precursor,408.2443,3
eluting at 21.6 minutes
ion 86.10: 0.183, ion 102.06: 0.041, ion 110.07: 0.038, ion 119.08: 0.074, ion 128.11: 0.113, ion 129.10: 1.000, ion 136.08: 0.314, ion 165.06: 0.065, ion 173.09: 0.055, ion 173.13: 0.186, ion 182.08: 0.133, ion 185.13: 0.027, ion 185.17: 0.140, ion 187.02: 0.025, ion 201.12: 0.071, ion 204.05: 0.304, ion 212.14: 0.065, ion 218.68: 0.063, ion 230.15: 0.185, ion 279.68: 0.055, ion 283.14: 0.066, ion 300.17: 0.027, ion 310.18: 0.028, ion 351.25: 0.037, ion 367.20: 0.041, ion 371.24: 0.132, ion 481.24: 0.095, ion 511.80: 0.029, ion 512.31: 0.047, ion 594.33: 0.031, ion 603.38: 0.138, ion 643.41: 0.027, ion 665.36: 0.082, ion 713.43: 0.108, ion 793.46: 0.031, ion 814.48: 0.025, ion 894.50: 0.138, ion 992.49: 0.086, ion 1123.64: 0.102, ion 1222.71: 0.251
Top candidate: VTKTKAINGKY
Probability: 99%
Modifications: none; Intensity explained: 38%; From protein: LETM1 domain-containing protein 1 (LETMD1, Q6P1Q0); Residues: 61-71; Taxon: Homo sapiens; Neutral mass: 1221.711 Da
Annotated peaks:
| m/z | ion |
|---|---|
| 86.10 | immonium L/I |
| 136.08 | immonium Y |
| 173.13 | a2 |
| 182.08 | y1 |
| 201.12 | b2 |
| 300.17 | internal NGK |
| 310.18 | y2 |
| 367.20 | y3 |
| 481.24 | y4 |
| 512.31 | b10-H2O++ |
| 594.33 | y5 |
| 665.36 | y6 |
| 793.46 | y7 |
| 894.50 | y8 |
| 1123.64 | y10 |
| 1222.71 | precursor |

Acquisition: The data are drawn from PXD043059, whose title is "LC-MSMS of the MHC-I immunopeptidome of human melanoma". The sample was sourced from Homo sapiens. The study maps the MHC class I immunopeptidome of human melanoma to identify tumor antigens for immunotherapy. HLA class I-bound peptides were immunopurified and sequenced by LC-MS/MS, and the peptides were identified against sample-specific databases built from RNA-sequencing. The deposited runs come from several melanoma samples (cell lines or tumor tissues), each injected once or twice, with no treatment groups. Sample details: extract: MHC class I immunoprecipitated peptides. Data were acquired on peptides that had not been treated with a protease. Measured on orbitrap.